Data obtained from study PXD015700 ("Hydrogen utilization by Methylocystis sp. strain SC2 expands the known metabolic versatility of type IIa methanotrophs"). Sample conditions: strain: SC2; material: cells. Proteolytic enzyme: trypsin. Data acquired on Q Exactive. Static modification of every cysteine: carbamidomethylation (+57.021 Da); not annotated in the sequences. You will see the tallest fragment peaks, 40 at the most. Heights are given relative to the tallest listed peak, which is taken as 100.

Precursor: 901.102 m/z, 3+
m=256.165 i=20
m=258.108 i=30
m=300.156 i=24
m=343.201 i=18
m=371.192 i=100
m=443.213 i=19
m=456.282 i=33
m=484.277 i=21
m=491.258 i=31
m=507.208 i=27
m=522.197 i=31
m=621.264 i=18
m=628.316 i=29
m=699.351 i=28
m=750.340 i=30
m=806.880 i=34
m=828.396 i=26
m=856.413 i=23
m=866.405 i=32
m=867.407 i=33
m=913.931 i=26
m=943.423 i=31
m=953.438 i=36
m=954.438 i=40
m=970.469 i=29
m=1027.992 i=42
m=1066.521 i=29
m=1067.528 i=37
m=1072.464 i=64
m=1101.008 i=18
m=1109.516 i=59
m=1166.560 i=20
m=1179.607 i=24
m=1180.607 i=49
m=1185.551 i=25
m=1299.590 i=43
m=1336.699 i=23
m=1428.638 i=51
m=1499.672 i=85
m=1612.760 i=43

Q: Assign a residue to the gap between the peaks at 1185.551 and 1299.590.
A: The gap comes to 114.039. The residue that fits is asparagine (N), residue mass 114.043.

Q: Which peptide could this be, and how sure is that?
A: LAADIYDLDVLAENIEDEAHNTTR (prob. 99%)

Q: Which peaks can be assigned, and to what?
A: 256.165 [b3], 258.108 [int(AAD)], 300.156 [int(ADI)], 371.192 [b4], 443.213 [int(DLDV)], 456.282 [a5], 484.277 [b5], 491.258 [y4], 507.208 [int(DIYD)], 628.316 [y5], 699.351 [y6], 750.340 [y13++], 806.880 [y14++], 828.396 [y7], 856.413 [y15++], 913.931 [y16++], 943.423 [y8], 970.469 [y17++], 1027.992 [y18++], 1072.464 [y9], 1101.008 [y19-NH3++], 1109.516 [y19++], 1185.551 [y10], 1299.590 [y11], 1428.638 [y12], 1499.672 [y13], 1612.760 [y14]

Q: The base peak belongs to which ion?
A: The peak at m/z 371.192 is the ion b4, which here means the first 4 residues (LAAD), charge 1+.

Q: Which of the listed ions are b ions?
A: b3, b4 and b5.

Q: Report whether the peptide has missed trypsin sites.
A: No missed cleavages.

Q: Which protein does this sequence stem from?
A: prephenate dehydratase (F7D13_03570, A0ABX6EFA1, Methylocystis rosea), residues 150 to 173; number of other genes with the same peptide: 1.